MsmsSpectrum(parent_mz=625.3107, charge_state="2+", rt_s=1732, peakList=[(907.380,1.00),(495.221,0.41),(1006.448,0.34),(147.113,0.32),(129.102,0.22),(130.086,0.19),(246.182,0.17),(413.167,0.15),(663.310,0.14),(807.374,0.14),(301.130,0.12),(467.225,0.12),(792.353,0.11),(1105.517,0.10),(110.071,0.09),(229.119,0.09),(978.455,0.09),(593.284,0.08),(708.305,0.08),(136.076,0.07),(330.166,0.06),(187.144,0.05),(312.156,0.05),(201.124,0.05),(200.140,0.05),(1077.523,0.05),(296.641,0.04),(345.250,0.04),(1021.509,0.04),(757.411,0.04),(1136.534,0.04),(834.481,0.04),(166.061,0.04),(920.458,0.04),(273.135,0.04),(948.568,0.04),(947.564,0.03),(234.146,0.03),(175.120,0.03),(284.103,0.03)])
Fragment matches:
y1 147.113
y2 234.146
y5 593.284
y6 708.305
y7 807.374
y8 920.458
y9 1021.509
y10 1136.534
b2 229.119
b3 330.166
y1-H2O 129.102
y1-NH3 130.086
b3-H2O 312.156
a2 201.124
Putative IDs: {"IDTLVDTEESK": "99%"}
PTMs: none; Theoretical neutral mass: 1248.6085 Da; Error: -1.3 ppm; Intensity explained: 29%; Bonds covered: 8 of 10; Neutral mass: 1248.607 Da

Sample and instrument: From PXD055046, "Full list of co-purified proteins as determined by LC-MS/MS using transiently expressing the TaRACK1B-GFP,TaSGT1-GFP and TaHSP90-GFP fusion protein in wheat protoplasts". The sample was prepared from Triticum aestivum. Protoplasts harvested 16 h after transfection, lysed, immunoprecipitated on beads, glycine elution; SDS lysis, overnight trypsin digestion, C18 desalting; nanoLC (Easy nLC) Q Exactive LC-MS/MS, data-dependent acquisition. Experimental condition: material: protoplasts; genotype: transient expression of TaSGT1-GFP; treatment: bait TaSGT1-GFP; time: 16 h after transfection; extract: immunoprecipitation eluate. The protein sample was treated with trypsin for digestion. MS/MS fragmentation: HCD.